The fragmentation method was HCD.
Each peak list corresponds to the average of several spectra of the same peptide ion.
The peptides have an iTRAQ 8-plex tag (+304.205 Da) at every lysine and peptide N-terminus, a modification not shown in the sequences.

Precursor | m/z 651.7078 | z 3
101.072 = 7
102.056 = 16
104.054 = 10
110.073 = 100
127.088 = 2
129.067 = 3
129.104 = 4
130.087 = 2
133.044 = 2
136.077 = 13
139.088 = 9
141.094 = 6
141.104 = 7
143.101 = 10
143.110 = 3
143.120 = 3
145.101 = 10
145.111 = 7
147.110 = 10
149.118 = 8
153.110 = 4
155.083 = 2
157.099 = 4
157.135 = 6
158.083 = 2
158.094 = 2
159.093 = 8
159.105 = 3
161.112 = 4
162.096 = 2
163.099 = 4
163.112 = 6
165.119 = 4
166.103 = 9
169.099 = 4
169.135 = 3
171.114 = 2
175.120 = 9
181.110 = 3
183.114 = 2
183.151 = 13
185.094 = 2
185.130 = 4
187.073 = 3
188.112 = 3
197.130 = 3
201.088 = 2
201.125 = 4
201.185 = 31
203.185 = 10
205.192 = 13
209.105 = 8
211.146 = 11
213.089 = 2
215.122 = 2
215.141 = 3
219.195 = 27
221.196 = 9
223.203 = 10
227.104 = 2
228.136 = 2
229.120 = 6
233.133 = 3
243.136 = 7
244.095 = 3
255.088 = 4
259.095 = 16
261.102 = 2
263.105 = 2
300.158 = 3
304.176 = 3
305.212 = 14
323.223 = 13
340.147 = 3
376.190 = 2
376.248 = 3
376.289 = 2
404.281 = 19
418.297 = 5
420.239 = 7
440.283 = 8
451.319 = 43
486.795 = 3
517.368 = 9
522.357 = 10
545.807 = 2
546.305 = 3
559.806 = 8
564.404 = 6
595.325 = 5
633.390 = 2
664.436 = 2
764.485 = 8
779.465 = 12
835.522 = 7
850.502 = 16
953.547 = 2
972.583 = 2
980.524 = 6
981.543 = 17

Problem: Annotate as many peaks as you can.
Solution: 451.32 = y1; 522.36 = y2; 764.49 = y4; 835.52 = y5; 972.58 = y6; 486.80 = y6++; 404.28 = b1; 517.37 = b2; 664.44 = b3; 779.47 = b4; 850.50 = b5; 981.54 = b6; 559.81 = b7++; 595.33 = b8++; 633.39 = y3-H2O; 376.29 = a1; 953.55 = a6; 340.15 = internal AMH; 376.19 = internal IFD; 102.06 = imm E; 104.05 = imm M; 110.07 = imm H; 305.21 = cleaved tag

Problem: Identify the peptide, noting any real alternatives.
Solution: VIFDAMHALEAK
Confidence: 99%
Could also be: none

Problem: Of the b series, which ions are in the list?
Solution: b1, b2, b3, b4, b5, b6, b7 and b8.